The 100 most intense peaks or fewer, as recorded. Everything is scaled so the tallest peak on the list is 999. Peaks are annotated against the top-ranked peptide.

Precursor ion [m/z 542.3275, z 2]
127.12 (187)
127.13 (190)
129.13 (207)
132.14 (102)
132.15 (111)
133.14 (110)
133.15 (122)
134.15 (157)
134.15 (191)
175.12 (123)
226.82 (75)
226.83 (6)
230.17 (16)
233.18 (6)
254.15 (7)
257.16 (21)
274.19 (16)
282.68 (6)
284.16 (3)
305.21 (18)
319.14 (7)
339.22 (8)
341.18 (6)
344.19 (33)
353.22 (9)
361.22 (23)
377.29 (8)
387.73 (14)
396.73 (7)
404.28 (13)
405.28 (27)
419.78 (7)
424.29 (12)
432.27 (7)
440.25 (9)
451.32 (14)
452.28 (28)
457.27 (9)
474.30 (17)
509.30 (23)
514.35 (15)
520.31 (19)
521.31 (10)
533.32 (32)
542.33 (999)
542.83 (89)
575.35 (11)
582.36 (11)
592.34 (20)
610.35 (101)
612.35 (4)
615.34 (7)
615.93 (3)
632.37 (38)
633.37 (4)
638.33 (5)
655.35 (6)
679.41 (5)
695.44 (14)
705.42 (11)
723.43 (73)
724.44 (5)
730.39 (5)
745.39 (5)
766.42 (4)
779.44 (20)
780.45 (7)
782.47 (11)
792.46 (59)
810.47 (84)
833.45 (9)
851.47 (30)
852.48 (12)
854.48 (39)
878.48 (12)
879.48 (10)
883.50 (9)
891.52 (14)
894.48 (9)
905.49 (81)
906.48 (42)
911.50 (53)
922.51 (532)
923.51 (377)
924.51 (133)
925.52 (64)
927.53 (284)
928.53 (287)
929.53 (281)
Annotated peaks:
  542.33 parent++
  129.13 reporter ion
  134.15 reporter ion
  127.13 reporter ion
  127.12 reporter ion
  134.15 reporter ion
  175.12 y1
  133.15 reporter ion
  132.15 reporter ion
  133.14 reporter ion
  132.14 reporter ion
  610.35 b3
  542.83 parent++ isotope
  810.47 b5
  723.43 b4
  792.46 b5-H2O
  632.37 y6
  344.19 y3-NH3
  533.32 parent-H2O++
  452.28 b1
  509.30 b2
  361.22 y3
  257.16 y2-NH3
  592.34 b3-H2O
  305.21 cleaved tag
  474.30 y4
  274.19 y2
  891.52 b6-H2O
  695.44 a4
  424.29 a1
  782.47 a5
  575.35 y5
  582.36 a3
  705.42 b4-H2O
  457.27 y4-NH3
  615.34 y6-NH3
  724.44 b4 isotope
  633.37 y6 isotope
Peptide: (+304.21)-FGTLSVR
Estimated confidence: secure
Chemical formula: C43[13C]7H83N11[15N]2O13; Precursor error: -0.4 ppm; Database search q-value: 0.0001; Taxon: Bdellovibrio bacteriovorus; Observed mass: 1082.640 Da

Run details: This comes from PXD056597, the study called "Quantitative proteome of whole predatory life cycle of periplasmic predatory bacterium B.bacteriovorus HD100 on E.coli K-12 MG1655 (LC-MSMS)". The sample derives from Bdellovibrio bacteriovorus HD100. Sample details: strain: HD100 and K-12 MG1655; material: cell pellet; genotype: wild type; medium: Ca/HEPES buffer. Digested with trypsin. The peptides were measured on Orbitrap Fusion Lumos.